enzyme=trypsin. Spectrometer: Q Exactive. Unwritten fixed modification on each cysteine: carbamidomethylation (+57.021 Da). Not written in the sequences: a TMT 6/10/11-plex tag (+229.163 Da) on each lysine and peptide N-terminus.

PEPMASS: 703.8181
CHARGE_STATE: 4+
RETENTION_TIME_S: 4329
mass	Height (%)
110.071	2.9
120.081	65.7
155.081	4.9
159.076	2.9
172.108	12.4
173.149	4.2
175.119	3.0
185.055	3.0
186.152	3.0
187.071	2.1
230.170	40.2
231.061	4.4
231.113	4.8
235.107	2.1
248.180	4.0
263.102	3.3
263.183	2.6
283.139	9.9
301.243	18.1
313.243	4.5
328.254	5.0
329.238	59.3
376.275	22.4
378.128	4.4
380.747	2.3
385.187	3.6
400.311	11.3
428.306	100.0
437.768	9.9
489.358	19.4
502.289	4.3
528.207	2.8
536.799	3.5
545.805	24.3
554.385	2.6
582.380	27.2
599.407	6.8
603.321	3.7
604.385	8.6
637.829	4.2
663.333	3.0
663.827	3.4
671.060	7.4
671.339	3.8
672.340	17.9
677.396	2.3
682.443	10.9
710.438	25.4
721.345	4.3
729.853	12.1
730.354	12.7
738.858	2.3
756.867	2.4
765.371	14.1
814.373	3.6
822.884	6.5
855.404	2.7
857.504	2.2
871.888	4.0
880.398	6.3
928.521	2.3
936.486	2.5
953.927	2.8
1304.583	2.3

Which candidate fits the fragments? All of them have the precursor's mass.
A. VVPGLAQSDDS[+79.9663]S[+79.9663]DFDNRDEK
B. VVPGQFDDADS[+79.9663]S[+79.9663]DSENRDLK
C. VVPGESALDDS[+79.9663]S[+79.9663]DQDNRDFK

B. Count the b and y ions that match: 4 for A, 13 for B and 4 for C.

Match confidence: strong, 90%
Other possibilities: VVPGQFDDADS[+79.9663]SDS[+79.9663]ENRDLK (very weak, 10%)
Assignments, assuming the first: immonium F = 120.081; internal PG = 155.081; internal DA-CO = 159.076; internal DA = 187.071; tag ion = 230.170; internal DD = 231.061; internal FD-CO = 235.107; internal FD = 263.102; internal PGQ = 283.139; a1 = 301.243; b1 = 329.238; y1 = 376.275; internal FDD = 378.128; y4(2+) = 380.747; a2 = 400.311; b2 = 428.306; y5(2+) = 437.768; y2 = 489.358; y6(2+) = 502.289; y7-H2O(2+) = 536.799; y7(2+) = 545.805; a4 = 554.385; b4 = 582.380; y8(2+) = 603.321; y3 = 604.385; y9-H3PO4(2+) = 637.829; a5 = 682.443; b5 = 710.438; b6 = 857.504